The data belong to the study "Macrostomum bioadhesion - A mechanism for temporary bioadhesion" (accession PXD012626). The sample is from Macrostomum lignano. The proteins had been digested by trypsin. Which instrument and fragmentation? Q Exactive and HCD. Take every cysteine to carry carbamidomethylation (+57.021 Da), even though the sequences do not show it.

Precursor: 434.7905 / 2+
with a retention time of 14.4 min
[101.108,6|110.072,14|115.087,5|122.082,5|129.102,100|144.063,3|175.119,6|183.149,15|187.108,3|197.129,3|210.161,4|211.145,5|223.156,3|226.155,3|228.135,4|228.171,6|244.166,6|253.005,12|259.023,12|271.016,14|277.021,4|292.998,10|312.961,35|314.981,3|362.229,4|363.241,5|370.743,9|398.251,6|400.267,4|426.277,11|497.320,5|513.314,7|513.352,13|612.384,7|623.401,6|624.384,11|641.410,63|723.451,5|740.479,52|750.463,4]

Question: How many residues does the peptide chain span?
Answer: It has 7 residues.

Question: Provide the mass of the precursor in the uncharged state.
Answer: 867.566 Da = 2 × (m/z − 1.00728).

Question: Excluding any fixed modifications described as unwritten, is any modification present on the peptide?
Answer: The answer is no.

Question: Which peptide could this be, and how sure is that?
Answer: KVQLRPK
Match confidence: 99%
Runners-up: n/a

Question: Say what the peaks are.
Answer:
244.166	y2
400.267	y3
513.352	y4
641.410	y5
740.479	y6
370.743	y6²⁺
228.171	b2
129.102	y1-H2O
624.384	y5-NH3
723.451	y6-NH3
362.229	y6-NH3²⁺
210.161	b2-H2O
211.145	b2-NH3
226.155	b4-H2O²⁺
101.108	a1
426.277	parent-NH3²⁺
228.135	int VQ
398.251	int QLR
497.320	int VQLR

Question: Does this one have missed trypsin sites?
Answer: Missed cleavage count: 1; located after K1.

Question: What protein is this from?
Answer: Large ribosomal subunit protein eL6 (A0A1I8J7E8), residues 91 to 97 (not unique: other genes encoding it, 4).

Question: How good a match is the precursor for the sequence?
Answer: Against the calculated m/z of 434.7900, the error is +1.2 ppm.